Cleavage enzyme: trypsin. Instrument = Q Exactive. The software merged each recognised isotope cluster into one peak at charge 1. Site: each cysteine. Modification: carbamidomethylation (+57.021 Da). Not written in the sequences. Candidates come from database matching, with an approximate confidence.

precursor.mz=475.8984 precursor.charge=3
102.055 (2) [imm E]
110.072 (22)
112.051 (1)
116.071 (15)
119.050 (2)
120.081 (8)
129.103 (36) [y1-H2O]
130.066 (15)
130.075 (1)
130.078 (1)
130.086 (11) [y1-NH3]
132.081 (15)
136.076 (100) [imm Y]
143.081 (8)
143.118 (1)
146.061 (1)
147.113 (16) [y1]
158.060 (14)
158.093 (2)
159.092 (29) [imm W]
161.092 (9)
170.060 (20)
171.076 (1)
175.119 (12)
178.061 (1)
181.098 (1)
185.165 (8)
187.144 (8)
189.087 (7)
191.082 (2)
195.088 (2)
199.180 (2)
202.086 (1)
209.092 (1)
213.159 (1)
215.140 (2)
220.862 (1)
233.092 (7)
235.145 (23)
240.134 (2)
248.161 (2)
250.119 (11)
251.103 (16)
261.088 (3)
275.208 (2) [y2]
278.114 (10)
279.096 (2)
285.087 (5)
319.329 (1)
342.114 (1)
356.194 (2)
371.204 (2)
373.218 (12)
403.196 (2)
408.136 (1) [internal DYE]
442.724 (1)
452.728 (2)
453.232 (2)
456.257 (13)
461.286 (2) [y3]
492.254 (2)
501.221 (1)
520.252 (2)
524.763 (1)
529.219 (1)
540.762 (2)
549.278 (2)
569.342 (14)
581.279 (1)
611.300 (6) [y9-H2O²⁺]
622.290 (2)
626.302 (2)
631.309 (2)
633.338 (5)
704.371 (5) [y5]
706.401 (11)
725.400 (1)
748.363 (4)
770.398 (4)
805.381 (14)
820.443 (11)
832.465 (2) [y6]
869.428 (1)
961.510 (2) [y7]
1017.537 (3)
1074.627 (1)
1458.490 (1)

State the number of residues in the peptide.
10 residues.

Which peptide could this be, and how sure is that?
WDYEKNEWKK, 99%

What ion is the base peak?
The m/z 136.076 peak is imm Y, meaning the immonium ion of tyrosine.